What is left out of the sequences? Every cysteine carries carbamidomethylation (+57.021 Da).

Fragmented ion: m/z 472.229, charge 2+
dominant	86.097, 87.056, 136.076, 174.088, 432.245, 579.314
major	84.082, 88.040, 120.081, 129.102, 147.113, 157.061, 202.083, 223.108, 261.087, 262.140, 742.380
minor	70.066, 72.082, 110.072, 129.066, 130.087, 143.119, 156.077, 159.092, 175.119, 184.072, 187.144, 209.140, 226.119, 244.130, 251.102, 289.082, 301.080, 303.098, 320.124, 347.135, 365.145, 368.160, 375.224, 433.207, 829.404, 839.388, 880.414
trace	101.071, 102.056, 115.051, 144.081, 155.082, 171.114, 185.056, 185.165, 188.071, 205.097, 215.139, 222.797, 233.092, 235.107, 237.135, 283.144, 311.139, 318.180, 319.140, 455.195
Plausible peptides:
- NSYFGLDK	0.99
Chemical formula: C43H62N10O14
Monoisotopic mass: 942.4447 Da
Matched intensity: 74%
Protein match: UDP-N-acetylglucosamine diphosphorylase (BJF96_g807, A0A2J8F5S4)
Measured neutral mass: 942.443 Da
Order not fixed by the main ion series: none
Assignments:
ion	m/z
y1 +K	147.113
y2 +D	262.140
y3 +L	375.224
y4 +G	432.245
y5 +F	579.314
y6 +Y	742.380
y7 +S	829.404
b2 +NS	202.083
b3 +Y	365.145
y1-H2O	129.102
y1-NH3	130.087
y2-H2O	244.130
b2-H2O	184.072
b2-NH3	185.056
b3-H2O	347.135
a1	87.056
a2	174.088
int. GL-CO	143.119
int. GL	171.114
int. FG	205.097
int. SY-CO	223.108
int. SY-H2O	233.092
int. SY	251.102
int. YF-CO	283.144
int. YF	311.139
int. FGL	318.180
int. YFG	368.160
int. FGLD	433.207
int. SYFG	455.195
K-NH3 immonium	84.082
L/I immonium	86.097
D immonium	88.040
F immonium	120.081
Y immonium	136.076

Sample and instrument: The sample was sourced from Verticillium dahliae JR2. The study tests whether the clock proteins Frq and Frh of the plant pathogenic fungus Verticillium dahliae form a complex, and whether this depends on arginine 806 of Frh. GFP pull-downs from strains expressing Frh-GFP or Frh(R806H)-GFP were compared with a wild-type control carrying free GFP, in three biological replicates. Recorded for this sample: strain: JR2; material: mycelium; medium: simulated xylem medium; time: 2 days; extract: GFP pull-down eluate. Proteins were cut into peptides with trypsin. Acquisition was done on Q Exactive HF. The peak lists were processed by MaxQuant, which moves fragments of known charge to their 1+ m/z.